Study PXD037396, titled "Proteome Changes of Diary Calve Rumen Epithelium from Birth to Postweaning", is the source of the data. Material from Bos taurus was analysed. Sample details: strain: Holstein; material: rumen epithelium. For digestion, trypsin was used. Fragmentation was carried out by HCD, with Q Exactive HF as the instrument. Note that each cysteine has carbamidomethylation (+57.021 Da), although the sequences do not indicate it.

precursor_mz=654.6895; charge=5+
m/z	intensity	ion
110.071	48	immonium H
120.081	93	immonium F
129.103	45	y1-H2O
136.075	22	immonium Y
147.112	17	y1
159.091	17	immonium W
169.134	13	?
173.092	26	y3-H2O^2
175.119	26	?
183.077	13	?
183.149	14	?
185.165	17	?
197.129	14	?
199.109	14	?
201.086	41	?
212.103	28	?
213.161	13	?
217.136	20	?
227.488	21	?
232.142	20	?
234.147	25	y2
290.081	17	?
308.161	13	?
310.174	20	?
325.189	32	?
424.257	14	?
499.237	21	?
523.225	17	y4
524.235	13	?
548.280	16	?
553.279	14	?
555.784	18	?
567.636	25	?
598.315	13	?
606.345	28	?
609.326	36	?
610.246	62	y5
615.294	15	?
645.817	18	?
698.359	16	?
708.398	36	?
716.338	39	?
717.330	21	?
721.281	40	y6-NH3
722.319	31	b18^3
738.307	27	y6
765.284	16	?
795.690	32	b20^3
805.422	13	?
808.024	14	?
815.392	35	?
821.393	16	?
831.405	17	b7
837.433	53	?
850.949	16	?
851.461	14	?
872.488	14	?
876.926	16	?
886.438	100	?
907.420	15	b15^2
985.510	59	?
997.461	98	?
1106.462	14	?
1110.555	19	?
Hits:
1. KVMWNTAVHSEFMHDHVDYGFQSCESK - very likely, 90%
Monoisotopic mass: 3268.4165 Da; Precursor error: -1.6 ppm; Share of listed intensity explained: 31%; Cleavages seen: 9 of 26; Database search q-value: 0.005; Protein: Glutathione reductase (GSR, E1BKZ1); Position in protein: 108-134; Order taken from the database: K1-A7, V8-D15, H16-D18, Y19-G20, C24-E25